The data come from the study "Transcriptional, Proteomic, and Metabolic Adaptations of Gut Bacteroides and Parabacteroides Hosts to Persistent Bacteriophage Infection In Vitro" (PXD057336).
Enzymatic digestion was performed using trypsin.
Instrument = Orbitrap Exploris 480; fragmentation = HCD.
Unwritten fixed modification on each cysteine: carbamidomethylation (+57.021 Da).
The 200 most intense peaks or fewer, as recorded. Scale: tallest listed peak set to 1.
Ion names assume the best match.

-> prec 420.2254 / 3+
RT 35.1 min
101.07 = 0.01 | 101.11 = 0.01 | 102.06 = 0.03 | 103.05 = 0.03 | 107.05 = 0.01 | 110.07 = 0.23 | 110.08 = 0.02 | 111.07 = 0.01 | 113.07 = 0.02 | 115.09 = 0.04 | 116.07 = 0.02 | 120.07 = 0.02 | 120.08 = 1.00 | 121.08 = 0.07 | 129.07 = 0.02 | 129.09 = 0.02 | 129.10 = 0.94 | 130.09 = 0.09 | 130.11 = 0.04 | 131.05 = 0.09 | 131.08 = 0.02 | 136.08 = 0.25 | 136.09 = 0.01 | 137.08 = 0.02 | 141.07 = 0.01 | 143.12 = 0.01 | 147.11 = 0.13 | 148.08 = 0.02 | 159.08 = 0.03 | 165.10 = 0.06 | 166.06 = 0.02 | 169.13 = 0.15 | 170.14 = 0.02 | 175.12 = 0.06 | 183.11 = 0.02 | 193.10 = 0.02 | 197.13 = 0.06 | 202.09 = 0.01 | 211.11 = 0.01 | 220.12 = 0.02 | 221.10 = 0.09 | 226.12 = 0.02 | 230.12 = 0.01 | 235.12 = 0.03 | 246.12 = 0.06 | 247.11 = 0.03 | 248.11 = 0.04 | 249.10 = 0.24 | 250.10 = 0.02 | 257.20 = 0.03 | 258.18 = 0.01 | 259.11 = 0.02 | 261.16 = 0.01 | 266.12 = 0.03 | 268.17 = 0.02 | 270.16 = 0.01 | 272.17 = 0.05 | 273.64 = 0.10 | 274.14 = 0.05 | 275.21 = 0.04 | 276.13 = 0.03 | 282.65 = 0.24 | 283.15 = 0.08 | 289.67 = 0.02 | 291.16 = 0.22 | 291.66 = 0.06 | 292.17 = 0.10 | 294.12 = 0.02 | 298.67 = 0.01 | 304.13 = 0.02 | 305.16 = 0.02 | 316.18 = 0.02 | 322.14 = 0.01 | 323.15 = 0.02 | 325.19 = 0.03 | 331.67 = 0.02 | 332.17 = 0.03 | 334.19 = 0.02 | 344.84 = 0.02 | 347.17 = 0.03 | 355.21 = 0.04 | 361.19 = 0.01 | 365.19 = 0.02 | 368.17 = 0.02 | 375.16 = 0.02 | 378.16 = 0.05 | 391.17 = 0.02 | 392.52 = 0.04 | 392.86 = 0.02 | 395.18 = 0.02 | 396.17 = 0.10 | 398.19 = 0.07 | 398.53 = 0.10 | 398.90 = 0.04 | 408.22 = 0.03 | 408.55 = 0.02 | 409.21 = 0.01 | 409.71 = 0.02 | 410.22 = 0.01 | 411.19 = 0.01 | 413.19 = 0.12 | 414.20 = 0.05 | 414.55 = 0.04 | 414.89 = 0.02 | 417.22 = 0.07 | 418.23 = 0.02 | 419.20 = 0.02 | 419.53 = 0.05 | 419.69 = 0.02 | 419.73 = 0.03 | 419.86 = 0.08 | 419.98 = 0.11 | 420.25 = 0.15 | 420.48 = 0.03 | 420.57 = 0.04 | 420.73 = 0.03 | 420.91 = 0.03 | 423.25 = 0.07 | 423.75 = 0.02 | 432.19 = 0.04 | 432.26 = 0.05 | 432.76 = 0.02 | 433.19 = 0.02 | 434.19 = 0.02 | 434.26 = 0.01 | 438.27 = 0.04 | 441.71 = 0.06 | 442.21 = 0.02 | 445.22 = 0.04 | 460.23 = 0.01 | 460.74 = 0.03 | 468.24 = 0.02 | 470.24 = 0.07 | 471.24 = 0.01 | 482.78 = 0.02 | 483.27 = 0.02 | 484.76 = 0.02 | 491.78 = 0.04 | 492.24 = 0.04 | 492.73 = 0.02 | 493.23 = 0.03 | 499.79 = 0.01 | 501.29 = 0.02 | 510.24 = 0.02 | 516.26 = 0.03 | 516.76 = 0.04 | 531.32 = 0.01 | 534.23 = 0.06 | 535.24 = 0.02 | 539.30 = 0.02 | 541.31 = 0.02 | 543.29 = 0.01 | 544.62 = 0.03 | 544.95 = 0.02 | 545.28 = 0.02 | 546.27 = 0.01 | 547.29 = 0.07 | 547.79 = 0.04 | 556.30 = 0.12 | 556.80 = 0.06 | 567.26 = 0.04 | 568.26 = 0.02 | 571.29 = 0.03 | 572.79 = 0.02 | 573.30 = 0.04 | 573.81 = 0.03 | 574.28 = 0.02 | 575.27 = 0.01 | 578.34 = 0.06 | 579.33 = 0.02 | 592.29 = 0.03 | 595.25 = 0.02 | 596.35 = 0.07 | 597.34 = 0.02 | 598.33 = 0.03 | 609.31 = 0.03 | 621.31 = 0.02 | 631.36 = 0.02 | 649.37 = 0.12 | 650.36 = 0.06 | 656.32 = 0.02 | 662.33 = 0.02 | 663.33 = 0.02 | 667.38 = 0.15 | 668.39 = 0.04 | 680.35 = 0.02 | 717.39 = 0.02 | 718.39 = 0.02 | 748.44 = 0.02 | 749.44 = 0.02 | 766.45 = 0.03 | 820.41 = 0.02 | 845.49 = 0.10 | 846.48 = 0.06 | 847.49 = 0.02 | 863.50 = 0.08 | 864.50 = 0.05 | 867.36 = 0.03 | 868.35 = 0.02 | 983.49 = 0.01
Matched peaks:
y1+	147.11
y2+	275.21
y3+	438.27
y4++	270.16
y5+	596.35
y5++	298.67
y6+	667.38
y6++	334.19
y7+	766.45
y8+	863.50
y8++	432.26
y10++	556.30
b2+	259.11
b3+	396.17
b4+	493.23
b5+	592.29
b6++	332.17
b8++	411.19
b9++	492.73
y1-H2O+	129.10
y1-NH3+	130.09
y2-H2O+	257.20
y2-NH3+	258.18
y4-H2O++	261.16
y5-H2O+	578.34
y5-H2O++	289.67
y6-H2O+	649.37
y6-NH3+	650.36
y6-H2O++	325.19
y7-H2O+	748.44
y8-H2O+	845.49
y8-H2O++	423.25
y9-H2O++	491.78
y10-H2O++	547.29
b3-H2O+	378.16
b5-H2O+	574.28
a3+	368.17
parent-NH3+++	414.55
AG-CO internal	101.07
AG internal	129.07
GT-CO internal	131.08
GT-H2O internal	141.07
GT internal	159.08
PV-CO internal	169.13
PV internal	197.13
Q(-17.03)H-CO internal	221.10
AGT internal	230.12
HP internal	235.12
Q(-17.03)H internal	249.10
PVA internal	268.17
YK internal	292.17
GTY-H2O internal	304.13
GTY internal	322.14
Q(-17.03)HPV internal	445.22
imm(K)	101.11
imm(H)	110.07
imm(F)	120.08
imm(Y)	136.08
imm(H) isotope	111.07
imm(F) isotope	121.08
y1-H2O+ isotope	130.11
imm(Y) isotope	137.08
PV-CO internal isotope	170.14
Q(-17.03)H internal isotope	250.10
parent-NH3+++ isotope	414.89
y8-H2O++ isotope	423.75
y8++ isotope	432.76
y10-H2O++ isotope	547.79
y10++ isotope	556.80
y6+ isotope	668.39
y7-H2O+ isotope	749.44
y8-H2O+ isotope	846.48
y8-H2O+ 2nd isotope	847.49
y8+ isotope	864.50
Candidates:
1) FQ(-17.03)HPVAGTYKK	more likely than not